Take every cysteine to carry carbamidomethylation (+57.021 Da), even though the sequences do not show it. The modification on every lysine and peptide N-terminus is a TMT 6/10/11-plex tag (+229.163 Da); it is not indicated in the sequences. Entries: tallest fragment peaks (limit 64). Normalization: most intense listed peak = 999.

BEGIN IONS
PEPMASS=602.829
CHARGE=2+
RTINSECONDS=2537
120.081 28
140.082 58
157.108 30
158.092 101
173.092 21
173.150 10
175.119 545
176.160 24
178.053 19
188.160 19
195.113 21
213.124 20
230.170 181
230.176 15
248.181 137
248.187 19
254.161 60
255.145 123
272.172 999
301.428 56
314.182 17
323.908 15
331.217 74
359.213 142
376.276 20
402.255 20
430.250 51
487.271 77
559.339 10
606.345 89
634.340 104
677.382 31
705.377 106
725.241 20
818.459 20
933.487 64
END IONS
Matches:
#1 EAGFALDPR | 99%
Monoisotopic mass: 1203.6451 Da
Observed mass: 1203.643 Da
Order not shown by the fragments: none
Assignments:
120.081: F immonium
157.108: y(1)-H2O
158.092: y(1)-NH3
175.119: y(1)
230.170: cleaved tag
254.161: y(2)-H2O
255.145: y(2)-NH3
272.172: y(2)
331.217: a(1)
359.213: b(1)
402.255: a(2)
430.250: b(2)
487.271: b(3)
606.345: a(4)
634.340: b(4)
677.382: a(5)
705.377: b(5)
818.459: b(6)
933.487: b(7)

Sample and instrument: The biological source of the sample is Mus musculus. Recorded for this sample: run type: fraction series; material: hippocampus; time: 12 months of age; extract: RIPA-insoluble fraction (8 M urea, 2% SDS); tmt mix: wild type and N40K transgenic; fraction: 35. The proteins were cleaved with trypsin. Precursors were fragmented using HCD; instrument: Q Exactive HF.